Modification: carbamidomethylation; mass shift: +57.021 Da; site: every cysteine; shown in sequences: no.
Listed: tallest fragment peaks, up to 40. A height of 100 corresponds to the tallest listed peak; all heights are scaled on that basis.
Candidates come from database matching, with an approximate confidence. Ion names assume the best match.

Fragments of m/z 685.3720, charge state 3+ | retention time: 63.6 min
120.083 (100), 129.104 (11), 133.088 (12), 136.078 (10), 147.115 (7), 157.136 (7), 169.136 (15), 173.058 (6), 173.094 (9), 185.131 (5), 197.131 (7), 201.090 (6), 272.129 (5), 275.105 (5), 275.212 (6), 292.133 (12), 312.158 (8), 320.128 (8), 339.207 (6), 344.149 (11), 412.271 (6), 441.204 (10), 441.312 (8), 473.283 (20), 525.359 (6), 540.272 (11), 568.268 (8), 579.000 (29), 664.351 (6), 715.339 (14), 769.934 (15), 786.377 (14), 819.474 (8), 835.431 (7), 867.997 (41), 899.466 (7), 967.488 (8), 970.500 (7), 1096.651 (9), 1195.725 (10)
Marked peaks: 147.115 y(1), 275.212 y(2), 412.271 y(3), 525.359 y(4), 1096.651 y(9), 1195.725 y(10), 769.934 y(13)^2+, 819.474 y(14)^2+, 867.997 y(15)^2+, 579.000 y(15)^3+, 173.058 b(2), 320.128 b(3), 129.104 y(1)-H2O, 292.133 a(3), 169.136 int. PV-CO, 197.131 int. PV, 312.158 int. PVD, 344.149 int. VDE, 441.204 int. PVDE, 540.272 int. PVDEV, 120.083 imm F
Ranked matches:
* N(deam)GFPVDEVVDLTEILHKK (almost certain, 98%)
Formula: C93H148N22O30 | Theoretical neutral mass: 2053.0732 Da | Mass error: +10.2 ppm | Matched intensity: 67% | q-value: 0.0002 | Organism: Brochothrix thermosphacta

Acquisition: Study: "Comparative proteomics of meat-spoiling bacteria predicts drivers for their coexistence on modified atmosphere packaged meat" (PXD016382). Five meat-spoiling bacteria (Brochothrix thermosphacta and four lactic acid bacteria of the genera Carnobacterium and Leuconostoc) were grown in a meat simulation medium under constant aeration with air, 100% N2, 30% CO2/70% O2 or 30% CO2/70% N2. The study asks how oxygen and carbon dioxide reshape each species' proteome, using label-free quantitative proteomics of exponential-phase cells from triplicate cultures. Conditions of this sample: material: bacterial cells; medium: meat simulation medium; time: exponential growth phase. Cleaved with trypsin. Instrument = Q Exactive HF-X; fragmentation = HCD.